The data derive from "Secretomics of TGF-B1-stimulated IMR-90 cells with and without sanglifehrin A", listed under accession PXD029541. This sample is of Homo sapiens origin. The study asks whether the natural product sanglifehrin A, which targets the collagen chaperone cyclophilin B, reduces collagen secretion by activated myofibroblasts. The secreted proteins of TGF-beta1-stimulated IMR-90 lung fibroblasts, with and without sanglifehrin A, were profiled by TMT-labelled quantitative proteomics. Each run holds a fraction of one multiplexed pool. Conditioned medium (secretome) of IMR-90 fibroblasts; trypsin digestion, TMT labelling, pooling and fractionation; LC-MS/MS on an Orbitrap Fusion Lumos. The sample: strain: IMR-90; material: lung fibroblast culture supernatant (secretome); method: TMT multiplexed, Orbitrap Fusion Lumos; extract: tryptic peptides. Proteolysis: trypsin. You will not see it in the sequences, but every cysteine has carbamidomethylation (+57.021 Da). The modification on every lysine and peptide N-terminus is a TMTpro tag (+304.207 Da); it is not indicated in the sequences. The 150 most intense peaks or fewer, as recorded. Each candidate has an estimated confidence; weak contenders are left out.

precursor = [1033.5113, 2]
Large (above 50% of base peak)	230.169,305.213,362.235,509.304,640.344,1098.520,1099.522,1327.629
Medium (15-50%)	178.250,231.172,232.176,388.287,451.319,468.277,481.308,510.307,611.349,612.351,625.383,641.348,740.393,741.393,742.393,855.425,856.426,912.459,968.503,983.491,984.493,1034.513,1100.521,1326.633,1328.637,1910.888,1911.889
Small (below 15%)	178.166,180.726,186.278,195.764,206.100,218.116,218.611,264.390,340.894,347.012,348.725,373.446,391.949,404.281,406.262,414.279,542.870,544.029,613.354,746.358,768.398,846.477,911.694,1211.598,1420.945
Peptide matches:
#1 GFMTNGADIDECK: near certain, 99%
PTMs: only the fixed ones | Elemental formula: C75[13C]14H142N18[15N]4O29S2 | Monoisotopic mass: 2065.0106 Da | Precursor mass error: -1.2 ppm | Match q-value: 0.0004 | Protein's organism: Homo sapiens | Order not fixed by the main ion series: N5-G6
Peak identities: cleaved tag (305.213), b1 (362.235), y1 (451.319), a2 (481.308), b2 (509.304), b2 iso1 (510.307), y2 (611.349), y2 iso1 (612.351), b3 (640.344), b3 iso1 (641.348), y3 (740.393), b4 (741.393), b4 iso1 (742.393), b6 (912.459), y5 (968.503), b7 (983.491), b7 iso1 (984.493), b8 (1098.520), b8 iso1 (1099.522), b8 iso2 (1100.521), b9 (1211.598), b10 (1326.633)